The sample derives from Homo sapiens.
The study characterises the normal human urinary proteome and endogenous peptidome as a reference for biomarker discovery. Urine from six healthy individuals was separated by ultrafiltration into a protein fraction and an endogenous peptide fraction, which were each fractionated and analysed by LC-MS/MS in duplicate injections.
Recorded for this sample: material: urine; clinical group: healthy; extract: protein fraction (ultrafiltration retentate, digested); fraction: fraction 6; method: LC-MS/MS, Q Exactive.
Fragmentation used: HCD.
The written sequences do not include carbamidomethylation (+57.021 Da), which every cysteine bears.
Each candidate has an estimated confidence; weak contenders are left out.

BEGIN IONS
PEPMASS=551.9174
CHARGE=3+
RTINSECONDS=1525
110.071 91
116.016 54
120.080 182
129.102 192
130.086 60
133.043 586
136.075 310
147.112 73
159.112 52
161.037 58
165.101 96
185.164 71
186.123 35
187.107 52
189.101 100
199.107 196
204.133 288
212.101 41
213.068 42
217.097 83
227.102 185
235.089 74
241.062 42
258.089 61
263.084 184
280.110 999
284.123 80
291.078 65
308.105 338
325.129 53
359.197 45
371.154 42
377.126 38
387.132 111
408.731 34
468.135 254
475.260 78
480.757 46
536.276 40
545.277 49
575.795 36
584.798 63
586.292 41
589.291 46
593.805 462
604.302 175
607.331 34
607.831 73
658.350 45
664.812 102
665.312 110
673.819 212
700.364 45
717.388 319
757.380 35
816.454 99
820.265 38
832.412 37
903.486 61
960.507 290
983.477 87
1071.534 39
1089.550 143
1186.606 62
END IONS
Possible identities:
1. CFCPEGSVLERDGK (prob. 99%)
Mods: only the fixed ones
Calculated monoisotopic mass: 1652.7287 Da
Precursor error: +1.0 ppm
Matched intensity: 77%
Bond coverage: 11 of 13
Measured neutral mass: 1652.730 Da
What each peak is: [(280.11, "a(2)"), (133.04, "a(1)"), (593.81, "y(11)++"), (308.11, "b(2)"), (717.39, "y(6)"), (960.51, "y(9)"), (204.13, "y(2)"), (468.14, "b(3)"), (673.82, "y(12)++"), (199.11, "internal-PE-CO"), (129.10, "y(1)-H2O"), (227.10, "internal-PE"), (120.08, "F immonium"), (604.30, "y(5)"), (1089.55, "y(10)"), (387.13, "internal-CPE"), (665.31, "y(12)-NH3++"), (664.81, "y(12)-H2O++"), (816.45, "y(7)"), (284.12, "internal-PEG"), (475.26, "y(4)"), (147.11, "y(1)"), (584.80, "y(11)-H2O++"), (1186.61, "y(11)"), (903.49, "y(8)"), (258.09, "internal-CP"), (130.09, "y(1)-NH3"), (187.11, "y(2)-NH3"), (545.28, "y(10)++"), (480.76, "y(9)++"), (359.20, "y(6)++"), (700.36, "y(6)-NH3"), (371.15, "internal-PEGS"), (586.29, "y(5)-H2O"), (536.28, "y(10)-H2O++"), (1071.53, "y(10)-H2O"), (820.27, "b(7)-H2O"), (186.12, "y(2)-H2O"), (408.73, "y(7)++")]